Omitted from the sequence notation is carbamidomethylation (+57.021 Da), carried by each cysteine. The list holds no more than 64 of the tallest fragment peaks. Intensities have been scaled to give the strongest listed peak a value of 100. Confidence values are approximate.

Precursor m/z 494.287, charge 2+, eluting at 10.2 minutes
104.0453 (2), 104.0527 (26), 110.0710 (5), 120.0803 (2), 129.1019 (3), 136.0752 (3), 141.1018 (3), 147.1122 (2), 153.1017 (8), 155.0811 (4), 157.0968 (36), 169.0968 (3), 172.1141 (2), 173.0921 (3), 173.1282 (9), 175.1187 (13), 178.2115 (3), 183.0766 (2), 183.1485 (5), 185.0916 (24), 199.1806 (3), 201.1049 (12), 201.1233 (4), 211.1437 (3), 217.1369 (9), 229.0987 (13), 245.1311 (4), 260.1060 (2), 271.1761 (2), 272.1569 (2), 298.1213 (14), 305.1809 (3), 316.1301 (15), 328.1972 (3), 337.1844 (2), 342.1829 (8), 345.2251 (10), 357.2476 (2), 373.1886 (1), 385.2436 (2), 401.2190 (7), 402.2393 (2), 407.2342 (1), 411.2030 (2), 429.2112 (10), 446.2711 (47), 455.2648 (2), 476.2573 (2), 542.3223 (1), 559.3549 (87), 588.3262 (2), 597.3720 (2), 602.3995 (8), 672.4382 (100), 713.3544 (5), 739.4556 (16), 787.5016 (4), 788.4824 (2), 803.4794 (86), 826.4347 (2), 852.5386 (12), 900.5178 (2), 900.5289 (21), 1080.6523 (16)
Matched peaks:
- y1, 175.1187
- y3, 345.2251
- y4, 446.2711
- y5, 559.3549
- y6, 672.4382
- y7, 803.4794
- y7²⁺, 402.2393
- y8, 900.5289
- b2, 185.0916
- b3, 316.1301
- b4, 429.2112
- y2-NH3, 271.1761
- y3-NH3, 328.1972
- b3-H2O, 298.1213
- b4-H2O, 411.2030
- a2, 157.0968
- a4, 401.2190
- int PM-CO, 201.1049
- int ML-CO, 217.1369
- int PM, 229.0987
- int ML, 245.1311
- int PML, 342.1829
- int LITG, 385.2436
- int PMLI, 455.2648
- Imm-M, 104.0527
Interpretation: SPMLITGIR, probability 99%
Modifications: none; Formula: C43H78N12O12S; Monoisotopic mass: 986.5583 Da; Intensity explained: 78%; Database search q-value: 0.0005

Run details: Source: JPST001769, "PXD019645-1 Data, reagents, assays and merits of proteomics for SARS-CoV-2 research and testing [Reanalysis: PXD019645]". Proteins were cut into peptides with trypsin. Instrument for these spectra: Orbitrap Fusion Lumos.